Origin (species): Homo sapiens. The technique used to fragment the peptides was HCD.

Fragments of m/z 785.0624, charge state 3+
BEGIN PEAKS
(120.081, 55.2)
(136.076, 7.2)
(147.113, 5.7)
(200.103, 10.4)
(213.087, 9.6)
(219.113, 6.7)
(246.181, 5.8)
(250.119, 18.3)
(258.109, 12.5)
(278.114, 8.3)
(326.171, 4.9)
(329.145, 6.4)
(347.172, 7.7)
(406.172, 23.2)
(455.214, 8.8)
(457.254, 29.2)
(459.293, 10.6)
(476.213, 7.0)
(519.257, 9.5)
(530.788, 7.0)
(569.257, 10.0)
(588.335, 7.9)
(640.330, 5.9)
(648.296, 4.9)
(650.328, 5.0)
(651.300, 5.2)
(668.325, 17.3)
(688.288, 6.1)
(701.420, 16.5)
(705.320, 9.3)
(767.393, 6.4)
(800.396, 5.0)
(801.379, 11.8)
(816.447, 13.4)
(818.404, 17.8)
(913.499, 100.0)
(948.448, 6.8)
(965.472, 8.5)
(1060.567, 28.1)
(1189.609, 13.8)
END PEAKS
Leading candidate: NYQLEGIFAQEFPDLENVVK
Reliability: almost certain
Molecular formula: C108H161N25O34 | Calculated monoisotopic mass: 2352.1638 Da | Error: +0.7 ppm | Matched intensity: 97% | Protein: Deoxyribonuclease-2-alpha (DNASE2, O00115) | Residues: 183-202 | Organism: Homo sapiens
Fragment matches: y1 = 147.113 | y2 = 246.181 | y4 = 459.293 | y5 = 588.335 | y6 = 701.420 | y7 = 816.447 | y8 = 913.499 | y8²⁺ = 457.254 | y9 = 1060.567 | y9²⁺ = 530.788 | y10 = 1189.609 | b2 = 278.114 | b3 = 406.172 | b4 = 519.257 | b5 = 648.296 | b6 = 705.320 | b7 = 818.404 | b8 = 965.472 | y11-H2O²⁺ = 650.328 | b6-NH3 = 688.288 | b7-H2O = 800.396 | b7-NH3 = 801.379 | b8-NH3 = 948.448 | a2 = 250.119 | internal AQ = 200.103 | internal PD = 213.087 | internal FA = 219.113 | internal QE = 258.109 | internal PDL = 326.171 | internal AQE = 329.145 | internal FAQ = 347.172 | internal PDLE = 455.214 | internal FAQE = 476.213 | internal PDLEN = 569.257 | internal PDLENV = 668.325 | Imm-F = 120.081 | Imm-Y = 136.076